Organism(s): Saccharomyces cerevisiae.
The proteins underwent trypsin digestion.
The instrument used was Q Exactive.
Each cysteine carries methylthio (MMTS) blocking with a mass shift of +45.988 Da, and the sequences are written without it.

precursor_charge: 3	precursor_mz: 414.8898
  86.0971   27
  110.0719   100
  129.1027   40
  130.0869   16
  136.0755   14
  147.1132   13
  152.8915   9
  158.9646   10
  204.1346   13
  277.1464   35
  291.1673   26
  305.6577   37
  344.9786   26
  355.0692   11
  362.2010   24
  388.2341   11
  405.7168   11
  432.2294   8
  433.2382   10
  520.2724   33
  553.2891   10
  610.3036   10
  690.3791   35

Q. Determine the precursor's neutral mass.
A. 1241.648 Da = 3 × (m/z − 1.00728).

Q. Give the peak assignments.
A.
* 86.0971 = Imm-L/I
* 110.0719 = Imm-H
* 129.1027 = y1-H2O+
* 130.0869 = y1-NH3+
* 147.1132 = y1+
* 204.1346 = y2+
* 277.1464 = b5++
* 291.1673 = y3+
* 305.6577 = b6++
* 362.2010 = y4+
* 405.7168 = b8++
* 432.2294 = b9-H2O++
* 433.2382 = y5+
* 520.2724 = y6+
* 553.2891 = b5+
* 610.3036 = b6+
* 690.3791 = y8+

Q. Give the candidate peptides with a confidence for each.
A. RSTAHGISAASGK
ID confidence: 99%
Next best: n/a